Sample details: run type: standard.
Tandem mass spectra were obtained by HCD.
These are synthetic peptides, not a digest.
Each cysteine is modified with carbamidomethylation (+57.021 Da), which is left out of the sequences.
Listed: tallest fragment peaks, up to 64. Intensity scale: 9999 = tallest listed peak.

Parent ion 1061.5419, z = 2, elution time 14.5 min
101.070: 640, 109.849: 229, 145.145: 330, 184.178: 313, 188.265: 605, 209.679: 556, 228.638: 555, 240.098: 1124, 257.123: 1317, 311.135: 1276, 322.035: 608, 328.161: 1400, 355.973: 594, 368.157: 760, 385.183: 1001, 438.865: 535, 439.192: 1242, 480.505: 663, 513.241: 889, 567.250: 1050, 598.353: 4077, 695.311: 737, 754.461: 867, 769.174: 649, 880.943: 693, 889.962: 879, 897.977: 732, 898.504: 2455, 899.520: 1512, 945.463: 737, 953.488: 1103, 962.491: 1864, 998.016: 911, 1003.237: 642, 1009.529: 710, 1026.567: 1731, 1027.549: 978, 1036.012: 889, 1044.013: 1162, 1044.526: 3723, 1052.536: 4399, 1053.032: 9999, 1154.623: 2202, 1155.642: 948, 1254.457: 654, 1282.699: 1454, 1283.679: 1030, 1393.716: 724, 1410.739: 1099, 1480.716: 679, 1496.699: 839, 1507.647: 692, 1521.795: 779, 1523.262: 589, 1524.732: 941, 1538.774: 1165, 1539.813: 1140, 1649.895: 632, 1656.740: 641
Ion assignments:
y6 598.353
y7 +R 754.461
y9 +GS 898.504
y10 +Q 1026.567
y11 +Q 1154.623
y12 +Q 1282.699
y13 +Q 1410.739
y14 +Q 1538.774
y16 2+ +QQ 897.977
b3 +QAQ 328.161
b13 1524.732
y10-NH3 1009.529
y13-NH3 1393.716
y14-NH3 1521.795
y17-NH3 2+ 953.488
b3-NH3 311.135
b4-NH3 439.192
b5-NH3 567.250
b6-NH3 695.311
a1 101.070
precursor-H2O 2+ 1052.536
precursor-NH3 2+ 1053.032
int(QQ) 257.123
int(QQQ) 385.183
int(QQQQ) 513.241
Interpretation: QAQQQQQQQQGSRPPGLSK (very high, 98%)
Formula: C86H144N32O31
Calculated mass: 2121.0675 Da
Error: +0.8 ppm
Matched intensity: 60%